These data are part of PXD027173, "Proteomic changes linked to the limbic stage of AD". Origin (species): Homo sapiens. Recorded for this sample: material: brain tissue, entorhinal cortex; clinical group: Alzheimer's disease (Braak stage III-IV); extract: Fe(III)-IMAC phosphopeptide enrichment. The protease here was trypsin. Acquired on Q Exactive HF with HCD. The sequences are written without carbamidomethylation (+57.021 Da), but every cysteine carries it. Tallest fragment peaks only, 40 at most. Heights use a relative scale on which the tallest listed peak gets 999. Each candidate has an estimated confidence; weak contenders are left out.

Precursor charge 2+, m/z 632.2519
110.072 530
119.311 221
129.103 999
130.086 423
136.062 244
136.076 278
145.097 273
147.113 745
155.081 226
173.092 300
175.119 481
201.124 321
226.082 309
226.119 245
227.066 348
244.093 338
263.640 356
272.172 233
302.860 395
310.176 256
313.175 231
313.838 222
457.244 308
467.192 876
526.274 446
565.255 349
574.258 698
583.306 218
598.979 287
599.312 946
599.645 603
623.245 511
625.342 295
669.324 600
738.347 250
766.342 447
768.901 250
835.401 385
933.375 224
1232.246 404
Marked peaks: 147.113 (y1 +K) | 310.176 (y2 +Y) | 457.244 (y3 +F) | 669.324 (y5 +PD) | 933.375 (y7 +PS(ph)) | 467.192 (y7 2+) | 244.093 (b2 +QD) | 129.103 (y1-H2O) | 130.086 (y1-NH3) | 738.347 (y6-H3PO4) | 835.401 (y7-H3PO4) | 226.082 (b2-H2O) | 227.066 (b2-NH3) | 623.245 (p-H2O 2+) | 136.076 (Imm-Y)
Proposed peptide: QDSPS(ph)PDFYK
P(correct): 99%
Next best: none in contention
Mods: phosphorylation on S5
Chemical formula: C53H75N12O22P
Monoisotopic mass: 1262.4856 Da
Error: +2.8 ppm
Matched intensity: 43%
Bonds covered: 6 of 9
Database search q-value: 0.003
Protein match: Protocadherin gamma-C5 (PCDHGC5, Q9Y5F6)
Position in protein: 734-743
Species: Homo sapiens
Measured neutral mass: 1262.489 Da
Residues the ladder does not order: Q1-D2, P4-S5, P6-D7